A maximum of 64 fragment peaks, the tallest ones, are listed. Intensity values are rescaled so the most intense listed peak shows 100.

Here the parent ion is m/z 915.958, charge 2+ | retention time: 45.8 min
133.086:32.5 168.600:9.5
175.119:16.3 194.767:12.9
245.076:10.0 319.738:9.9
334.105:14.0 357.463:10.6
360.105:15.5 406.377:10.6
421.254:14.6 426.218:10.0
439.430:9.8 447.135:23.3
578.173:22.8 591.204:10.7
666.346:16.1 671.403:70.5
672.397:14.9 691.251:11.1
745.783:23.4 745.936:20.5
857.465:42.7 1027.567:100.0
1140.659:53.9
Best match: MSDEDLLGIADHLVFR
Posterior probability: 0.99
Mods: none
Calculated mass: 1829.8982 Da
Share of listed intensity explained: 67%
Bond coverage: 8 of 15
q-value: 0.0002
Precursor neutral mass: 1829.901 Da
Fragment matches: y9 (1027.57), y5 (671.40), y10 (1140.66), y7 (857.47), int(SDED) (447.14), b5 (578.17), y1 (175.12), int(DED) (360.11), y3 (421.25), b3 (334.11), b6 (691.25), int(DE) (245.08)

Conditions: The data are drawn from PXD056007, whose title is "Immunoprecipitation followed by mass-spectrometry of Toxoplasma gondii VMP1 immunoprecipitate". Sample organism: Toxoplasma gondii RH. The sample: strain: RH TIR1; material: tachyzoites grown in human foreskin fibroblasts; genotype: parental (RHTIR1); treatment: no auxin (IAA); time: 48 h post-infection; extract: anti-HA immunoprecipitate. Digestion enzyme: trypsin. The peptide ions were fragmented by HCD; the mass spectrometer was Q Exactive HF.